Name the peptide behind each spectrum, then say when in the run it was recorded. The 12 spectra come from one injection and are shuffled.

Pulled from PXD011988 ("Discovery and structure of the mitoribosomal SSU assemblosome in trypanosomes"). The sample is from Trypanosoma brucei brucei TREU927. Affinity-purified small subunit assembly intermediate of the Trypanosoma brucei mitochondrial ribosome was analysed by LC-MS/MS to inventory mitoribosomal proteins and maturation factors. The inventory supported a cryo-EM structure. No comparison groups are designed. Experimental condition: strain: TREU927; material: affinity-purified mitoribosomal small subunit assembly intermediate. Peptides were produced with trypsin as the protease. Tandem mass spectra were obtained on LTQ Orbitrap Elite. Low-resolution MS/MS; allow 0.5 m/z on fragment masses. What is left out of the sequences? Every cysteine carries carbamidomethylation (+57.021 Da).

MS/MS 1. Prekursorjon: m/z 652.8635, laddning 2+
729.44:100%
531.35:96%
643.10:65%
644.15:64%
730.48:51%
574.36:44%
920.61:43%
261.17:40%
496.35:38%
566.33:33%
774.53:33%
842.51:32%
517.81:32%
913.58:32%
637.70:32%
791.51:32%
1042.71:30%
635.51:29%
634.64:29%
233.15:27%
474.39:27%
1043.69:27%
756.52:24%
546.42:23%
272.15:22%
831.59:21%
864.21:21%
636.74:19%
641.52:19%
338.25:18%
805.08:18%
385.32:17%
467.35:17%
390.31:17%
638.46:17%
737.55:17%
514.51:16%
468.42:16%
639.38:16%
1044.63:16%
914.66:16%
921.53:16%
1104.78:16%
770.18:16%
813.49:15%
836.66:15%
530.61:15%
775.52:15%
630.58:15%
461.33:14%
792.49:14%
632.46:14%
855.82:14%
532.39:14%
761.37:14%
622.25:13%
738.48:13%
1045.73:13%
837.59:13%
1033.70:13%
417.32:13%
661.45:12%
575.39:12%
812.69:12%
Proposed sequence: SLALEFLGNVNK, 99%
Fragment annotation: 261.17 y2; 272.15 b3; 385.32 b4; 474.39 y4; 496.35 b5-H2O; 514.51 b5; 531.35 y5; 532.39 y5 M+1; 661.45 b6; 756.52 b7-H2O; 774.53 b7; 775.52 b7 M+1; 791.51 y7; 792.49 y7 M+1; 813.49 b8-H2O; 831.59 b8; 920.61 y8; 921.53 y8 M+1; 1033.70 y9; 1104.78 y10
Retention time: 53.1 min

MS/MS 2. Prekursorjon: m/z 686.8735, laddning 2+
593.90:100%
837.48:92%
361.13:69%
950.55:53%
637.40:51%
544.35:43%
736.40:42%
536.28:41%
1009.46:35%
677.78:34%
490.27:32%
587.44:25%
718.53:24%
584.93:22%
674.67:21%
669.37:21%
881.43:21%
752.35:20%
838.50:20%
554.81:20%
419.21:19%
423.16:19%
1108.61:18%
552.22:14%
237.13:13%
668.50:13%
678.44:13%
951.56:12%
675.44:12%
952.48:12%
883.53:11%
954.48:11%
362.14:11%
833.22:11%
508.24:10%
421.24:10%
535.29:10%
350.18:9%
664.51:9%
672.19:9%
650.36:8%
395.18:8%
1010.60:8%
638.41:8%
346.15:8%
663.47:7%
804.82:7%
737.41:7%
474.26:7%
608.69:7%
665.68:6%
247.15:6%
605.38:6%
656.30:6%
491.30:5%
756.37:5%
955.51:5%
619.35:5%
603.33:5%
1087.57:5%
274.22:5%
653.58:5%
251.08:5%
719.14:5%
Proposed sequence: ADVHLTVFAPFR, 99%
Fragment annotation: 395.18 a4; 419.21 y3; 423.16 b4; 490.27 y4; 491.30 y4 M+1; 508.24 a5; 536.28 b5; 544.35 y9 2+; 593.90 y10 2+; 637.40 y5 or b6; 677.78 precursor-H2O 2+; 736.40 y6; 737.41 y6 M+1; 837.48 y7; 838.50 y7 M+1; 883.53 b8; 950.55 y8; 951.56 y8 M+1; 954.48 b9; 955.51 b9 M+1; 1087.57 y9
Retention time: 45.2 min

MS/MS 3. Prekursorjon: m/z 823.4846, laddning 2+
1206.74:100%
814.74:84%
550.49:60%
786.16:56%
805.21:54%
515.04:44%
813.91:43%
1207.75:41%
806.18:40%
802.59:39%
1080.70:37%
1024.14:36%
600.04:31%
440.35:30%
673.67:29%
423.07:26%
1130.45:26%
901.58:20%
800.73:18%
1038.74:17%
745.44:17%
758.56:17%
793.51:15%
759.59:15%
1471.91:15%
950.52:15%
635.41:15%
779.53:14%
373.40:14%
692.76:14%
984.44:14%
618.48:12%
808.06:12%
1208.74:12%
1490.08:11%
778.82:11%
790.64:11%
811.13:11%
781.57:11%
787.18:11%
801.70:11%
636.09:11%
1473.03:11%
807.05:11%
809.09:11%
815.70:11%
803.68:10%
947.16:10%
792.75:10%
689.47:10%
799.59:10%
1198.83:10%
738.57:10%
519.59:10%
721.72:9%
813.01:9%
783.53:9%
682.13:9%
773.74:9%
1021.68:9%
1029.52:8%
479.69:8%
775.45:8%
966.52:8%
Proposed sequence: IGIRPAHVLAAVAMAR, 99%
Fragment annotation: 440.35 b4; 515.04 b10 2+; 550.49 b11 2+; 600.04 b12 2+; 618.48 y6; 635.41 b13 2+; 682.13 y13 2+; 689.47 y7; 738.57 y14 2+; 745.44 b7; 802.59 y8; 803.68 y8 M+1; 814.74 precursor-H2O 2+; 901.58 y9; 1038.74 y10; 1198.83 b12; 1206.74 y12; 1207.75 y12 M+1; 1471.91 b15; 1473.03 b15 M+1
Retention time: 34.0 min

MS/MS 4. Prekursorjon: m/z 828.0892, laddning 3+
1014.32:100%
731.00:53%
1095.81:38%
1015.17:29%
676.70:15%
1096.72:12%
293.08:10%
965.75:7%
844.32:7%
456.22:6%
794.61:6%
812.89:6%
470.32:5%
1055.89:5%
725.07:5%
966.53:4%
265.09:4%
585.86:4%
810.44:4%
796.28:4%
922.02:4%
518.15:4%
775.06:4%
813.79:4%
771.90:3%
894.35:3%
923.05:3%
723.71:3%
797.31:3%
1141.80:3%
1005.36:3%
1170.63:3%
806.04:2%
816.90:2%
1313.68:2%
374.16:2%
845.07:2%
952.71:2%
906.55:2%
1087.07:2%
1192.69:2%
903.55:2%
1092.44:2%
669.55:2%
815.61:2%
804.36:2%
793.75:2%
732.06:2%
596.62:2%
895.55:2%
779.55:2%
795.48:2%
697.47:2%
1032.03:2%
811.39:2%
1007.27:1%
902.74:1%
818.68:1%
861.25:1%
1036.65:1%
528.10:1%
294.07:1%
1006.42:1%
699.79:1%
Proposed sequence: YEYPSGVVGNSHPLLSLQAPPEK, 99%
Fragment annotation: 265.09 a2; 293.08 b2; 456.22 b3; 470.32 y4; 676.70 y20 3+; 731.00 y21 3+; 794.61 y15 2+; 796.28 b7; 844.32 y16 2+; 922.02 y18 2+; 1014.32 y20 2+; 1055.89 b20 2+; 1095.81 y10 or y21 2+; 1192.69 y11
Retention time: 45.4 min

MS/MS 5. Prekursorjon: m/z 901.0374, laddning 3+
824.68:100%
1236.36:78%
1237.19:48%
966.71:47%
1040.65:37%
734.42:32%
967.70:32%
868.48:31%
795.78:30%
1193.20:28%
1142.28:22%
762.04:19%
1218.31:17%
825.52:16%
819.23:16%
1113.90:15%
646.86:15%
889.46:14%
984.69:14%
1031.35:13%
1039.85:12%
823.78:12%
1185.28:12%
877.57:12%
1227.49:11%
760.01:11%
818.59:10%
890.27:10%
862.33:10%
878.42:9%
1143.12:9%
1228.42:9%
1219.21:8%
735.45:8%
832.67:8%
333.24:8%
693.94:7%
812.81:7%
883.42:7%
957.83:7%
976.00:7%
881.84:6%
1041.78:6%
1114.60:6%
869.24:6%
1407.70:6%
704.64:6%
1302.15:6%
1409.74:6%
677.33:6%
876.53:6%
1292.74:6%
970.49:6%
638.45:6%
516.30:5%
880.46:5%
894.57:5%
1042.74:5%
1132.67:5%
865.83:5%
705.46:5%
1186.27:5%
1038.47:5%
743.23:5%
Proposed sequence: VMSTGFFHMQQDCTHCGGTGETGR, 99%
Fragment annotation: 333.24 y3; 516.30 y10 2+; 646.86 y12 2+; 677.33 y7; 734.42 y8; 735.45 y8 M+1; 762.04 y20 3+; 824.68 y22 3+; 832.67 y15 2+; 868.48 y23 3+; 889.46 b8-H2O or y16-NH3 2+; 894.57 y9; 966.71 y17 2+; 984.69 b16 2+; 1031.35 y10; 1038.47 b9; 1039.85 y18 2+; 1113.90 y19 2+; 1114.60 y11-H2O; 1132.67 y11; 1142.28 y20 2+; 1185.28 b21 2+; 1236.36 y22 2+; 1407.70 y13; 1409.74 b12
Retention time: 25.7 min

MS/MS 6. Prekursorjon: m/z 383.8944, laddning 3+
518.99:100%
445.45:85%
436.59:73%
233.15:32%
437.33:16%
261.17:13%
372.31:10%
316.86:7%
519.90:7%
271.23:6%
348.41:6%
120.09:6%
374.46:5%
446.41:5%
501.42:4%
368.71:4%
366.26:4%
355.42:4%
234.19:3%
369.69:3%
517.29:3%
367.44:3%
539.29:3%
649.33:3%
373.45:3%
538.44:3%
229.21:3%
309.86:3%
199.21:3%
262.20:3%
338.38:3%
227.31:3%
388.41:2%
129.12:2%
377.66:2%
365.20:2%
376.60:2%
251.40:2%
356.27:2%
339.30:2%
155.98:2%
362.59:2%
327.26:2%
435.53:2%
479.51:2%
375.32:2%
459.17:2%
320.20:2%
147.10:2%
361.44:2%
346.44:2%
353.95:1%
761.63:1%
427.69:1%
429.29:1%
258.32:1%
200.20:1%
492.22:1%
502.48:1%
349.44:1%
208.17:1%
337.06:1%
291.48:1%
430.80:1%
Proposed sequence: LFQEMILKK, 99%
Fragment annotation: 120.09 imm F; 233.15 a2; 261.17 b2; 372.31 b3-NH3 or y6-H2O 2+; 388.41 y3; 445.45 y7 2+; 501.42 y4; 502.48 y4 M+1; 518.99 y8 2+; 649.33 b5
Retention time: 27.1 min

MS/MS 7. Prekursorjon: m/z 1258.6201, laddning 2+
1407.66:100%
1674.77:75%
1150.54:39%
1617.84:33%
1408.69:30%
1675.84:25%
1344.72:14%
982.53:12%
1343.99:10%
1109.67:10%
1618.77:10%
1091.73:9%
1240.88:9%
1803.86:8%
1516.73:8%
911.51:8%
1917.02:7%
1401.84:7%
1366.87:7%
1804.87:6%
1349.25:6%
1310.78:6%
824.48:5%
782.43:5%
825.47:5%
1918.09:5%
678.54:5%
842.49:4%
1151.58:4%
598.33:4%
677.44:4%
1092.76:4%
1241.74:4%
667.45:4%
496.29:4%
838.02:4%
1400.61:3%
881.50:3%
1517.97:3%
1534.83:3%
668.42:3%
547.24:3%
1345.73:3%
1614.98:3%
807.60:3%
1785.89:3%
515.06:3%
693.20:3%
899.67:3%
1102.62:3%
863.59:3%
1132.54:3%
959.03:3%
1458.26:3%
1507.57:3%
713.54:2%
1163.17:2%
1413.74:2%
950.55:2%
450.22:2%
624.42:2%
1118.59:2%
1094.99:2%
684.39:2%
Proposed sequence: QALLSSLEGPLPCPAAEDESLYR, 99%
Fragment annotation: 496.29 b5-NH3; 667.45 y5; 713.54 b7; 782.43 y6; 824.48 b8-H2O; 838.02 y15 2+; 842.49 b8; 881.50 b9-H2O; 899.67 b9; 911.51 y7; 959.03 y17 2+; 982.53 y8; 1091.73 b11-H2O; 1102.62 y20 2+; 1109.67 b11; 1132.54 y10-H2O; 1150.54 y10; 1151.58 y10 M+1; 1310.78 y11; 1366.87 b13; 1407.66 y12; 1408.69 y12 M+1; 1534.83 b15; 1617.84 y14; 1618.77 y14 M+1; 1674.77 y15; 1675.84 y15 M+1; 1785.89 y16-H2O; 1803.86 y16; 1804.87 y16 M+1; 1917.02 y17; 1918.09 y17 M+1
Retention time: 63.6 min

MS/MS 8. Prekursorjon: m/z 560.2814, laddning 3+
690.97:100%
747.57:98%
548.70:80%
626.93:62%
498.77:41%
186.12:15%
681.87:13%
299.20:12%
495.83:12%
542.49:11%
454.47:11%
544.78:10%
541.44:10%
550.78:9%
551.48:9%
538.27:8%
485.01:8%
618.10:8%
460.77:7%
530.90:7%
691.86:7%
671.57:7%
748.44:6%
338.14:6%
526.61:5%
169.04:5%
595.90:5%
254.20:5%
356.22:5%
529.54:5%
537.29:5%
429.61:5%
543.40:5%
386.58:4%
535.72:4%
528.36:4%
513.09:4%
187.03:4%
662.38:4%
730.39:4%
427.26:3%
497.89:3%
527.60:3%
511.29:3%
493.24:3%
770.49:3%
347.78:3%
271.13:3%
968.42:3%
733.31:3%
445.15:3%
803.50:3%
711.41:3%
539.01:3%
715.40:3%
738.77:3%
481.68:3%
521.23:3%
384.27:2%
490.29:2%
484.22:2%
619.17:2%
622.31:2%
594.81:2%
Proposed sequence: GQLQQRPVTM(+15.99)GEYR, 99%
Fragment annotation: 186.12 b2; 271.13 a3; 299.20 b3; 338.14 y2; 427.26 b4; 454.47 b8 2+; 485.01 y8 2+; 495.83 b9-H2O 2+; 498.77 y12 3+; 537.29 b5-H2O; 538.27 b5-NH3; 541.44 y13 3+; 626.93 y10 2+; 681.87 y11-H2O 2+; 690.97 y11 2+; 711.41 b6; 747.57 y12 2+; 968.42 y8
Retention time: 9.4 min

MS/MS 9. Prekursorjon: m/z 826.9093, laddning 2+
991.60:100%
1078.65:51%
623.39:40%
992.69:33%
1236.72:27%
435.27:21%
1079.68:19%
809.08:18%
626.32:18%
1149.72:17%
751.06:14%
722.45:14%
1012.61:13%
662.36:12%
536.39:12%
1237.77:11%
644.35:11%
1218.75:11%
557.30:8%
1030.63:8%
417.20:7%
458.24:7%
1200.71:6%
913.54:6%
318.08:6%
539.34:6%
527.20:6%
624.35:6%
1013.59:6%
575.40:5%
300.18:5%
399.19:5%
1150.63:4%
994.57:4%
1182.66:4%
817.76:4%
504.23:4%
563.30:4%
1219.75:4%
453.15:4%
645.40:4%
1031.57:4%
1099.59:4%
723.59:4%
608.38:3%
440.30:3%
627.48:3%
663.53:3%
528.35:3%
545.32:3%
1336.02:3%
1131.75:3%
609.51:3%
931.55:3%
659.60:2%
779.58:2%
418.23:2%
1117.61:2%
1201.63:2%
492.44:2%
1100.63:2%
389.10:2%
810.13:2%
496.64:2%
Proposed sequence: STEVSASPATVSTPYR, 99%
Fragment annotation: 300.18 b3-H2O; 318.08 b3; 399.19 b4-H2O; 417.20 b4; 435.27 y3; 504.23 b5; 536.39 y4; 557.30 b6-H2O; 623.39 y5; 624.35 y5 M+1; 644.35 b7-H2O; 662.36 b7; 663.53 b7 M+1; 722.45 y6; 723.59 y6 M+1; 913.54 b10-H2O; 931.55 b10; 991.60 y9; 992.69 y9 M+1; 1012.61 b11-H2O; 1013.59 b11-H2O M+1; 1030.63 b11; 1031.57 b11 M+1; 1078.65 y10; 1079.68 y10 M+1; 1099.59 b12-H2O; 1100.63 b12-H2O M+1; 1117.61 b12; 1131.75 y11-H2O; 1149.72 y11; 1150.63 y11 M+1; 1200.71 b13-H2O; 1201.63 b13-H2O M+1; 1218.75 b13; 1236.72 y12; 1237.77 y12 M+1
Retention time: 21.7 min

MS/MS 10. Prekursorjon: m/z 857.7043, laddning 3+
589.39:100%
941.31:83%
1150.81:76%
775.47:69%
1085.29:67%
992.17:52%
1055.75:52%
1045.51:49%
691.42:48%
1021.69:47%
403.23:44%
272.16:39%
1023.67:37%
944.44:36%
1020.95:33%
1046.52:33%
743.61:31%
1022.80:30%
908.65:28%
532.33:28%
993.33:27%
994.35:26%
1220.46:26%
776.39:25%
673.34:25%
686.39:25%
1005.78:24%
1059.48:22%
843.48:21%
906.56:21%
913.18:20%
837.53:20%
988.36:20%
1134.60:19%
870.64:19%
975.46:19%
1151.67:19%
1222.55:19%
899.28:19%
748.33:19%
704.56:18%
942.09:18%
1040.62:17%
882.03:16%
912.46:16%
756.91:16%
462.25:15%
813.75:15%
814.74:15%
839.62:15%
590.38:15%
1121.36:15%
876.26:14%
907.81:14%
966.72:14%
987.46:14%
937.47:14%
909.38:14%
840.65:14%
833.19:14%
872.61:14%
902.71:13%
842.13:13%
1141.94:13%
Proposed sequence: NSEMTQGPVDYSQLDMWGEMPR, 99%
Fragment annotation: 272.16 y2; 403.23 y3; 462.25 b4; 532.33 y4; 589.39 y5; 590.38 y5 M+1; 673.34 b6-H2O; 691.42 b6; 748.33 b7; 756.91 y12 2+; 775.47 y6; 776.39 y6 M+1; 899.28 b16 2+; 906.56 y7; 912.46 y15 2+; 941.31 y16 2+; 944.44 b9; 992.17 b17 2+; 1021.69 y8; 1022.80 y8 M+1; 1055.75 y18 2+; 1059.48 b10; 1085.29 b19 2+; 1121.36 y19 2+; 1134.60 y9; 1150.81 b20 2+; 1222.55 b11
Retention time: 64.7 min

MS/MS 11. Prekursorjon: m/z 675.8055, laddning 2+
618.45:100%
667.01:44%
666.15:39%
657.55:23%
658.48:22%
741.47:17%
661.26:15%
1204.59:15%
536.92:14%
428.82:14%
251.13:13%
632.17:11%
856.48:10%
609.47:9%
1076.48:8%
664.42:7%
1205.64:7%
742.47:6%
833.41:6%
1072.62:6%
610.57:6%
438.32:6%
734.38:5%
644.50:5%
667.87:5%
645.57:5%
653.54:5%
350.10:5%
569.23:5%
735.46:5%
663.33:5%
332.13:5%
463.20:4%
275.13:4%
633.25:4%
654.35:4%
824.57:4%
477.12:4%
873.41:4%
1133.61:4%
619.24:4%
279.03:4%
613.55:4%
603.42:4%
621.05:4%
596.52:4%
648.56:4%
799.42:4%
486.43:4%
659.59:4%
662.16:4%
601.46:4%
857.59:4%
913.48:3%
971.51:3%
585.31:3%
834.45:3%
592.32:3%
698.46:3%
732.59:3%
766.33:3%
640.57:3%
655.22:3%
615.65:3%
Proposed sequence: DYTDDRFYGAK, 90%
Fragment annotation: 251.13 a2; 275.13 y3; 428.82 y7 2+; 438.32 y4; 536.92 y9 2+; 585.31 y5; 592.32 b5-H2O; 609.47 y10-H2O 2+; 618.45 y10 2+; 667.01 precursor-H2O 2+; 741.47 y6; 742.47 y6 M+1; 766.33 b6; 856.48 y7; 857.59 y7 M+1; 913.48 b7; 971.51 y8; 1072.62 y9; 1076.48 b8; 1133.61 b9; 1204.59 b10; 1205.64 b10 M+1
Retention time: 19.4 min

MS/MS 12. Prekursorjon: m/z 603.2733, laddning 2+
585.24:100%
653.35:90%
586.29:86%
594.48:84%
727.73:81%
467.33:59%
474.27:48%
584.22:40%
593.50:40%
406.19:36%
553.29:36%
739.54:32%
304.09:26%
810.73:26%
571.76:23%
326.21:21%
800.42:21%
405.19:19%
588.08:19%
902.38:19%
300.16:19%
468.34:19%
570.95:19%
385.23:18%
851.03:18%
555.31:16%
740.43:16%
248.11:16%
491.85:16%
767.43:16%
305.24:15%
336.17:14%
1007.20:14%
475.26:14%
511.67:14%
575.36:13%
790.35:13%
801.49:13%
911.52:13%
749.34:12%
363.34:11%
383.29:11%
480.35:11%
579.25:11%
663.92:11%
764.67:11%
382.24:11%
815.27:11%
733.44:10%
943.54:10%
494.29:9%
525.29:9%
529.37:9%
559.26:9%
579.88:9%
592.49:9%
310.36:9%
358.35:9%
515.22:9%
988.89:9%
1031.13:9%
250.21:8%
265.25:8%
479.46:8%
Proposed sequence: (-17.03)-QFFFWYER, 99%
Fragment annotation: 304.09 y2; 406.19 b3; 467.33 y3; 468.34 y3 M+1; 474.27 y6 2+; 525.29 a4; 553.29 b4; 594.48 precursor-H2O 2+; 653.35 y4; 800.42 y5; 801.49 y5 M+1; 902.38 b6
Retention time: 88.5 min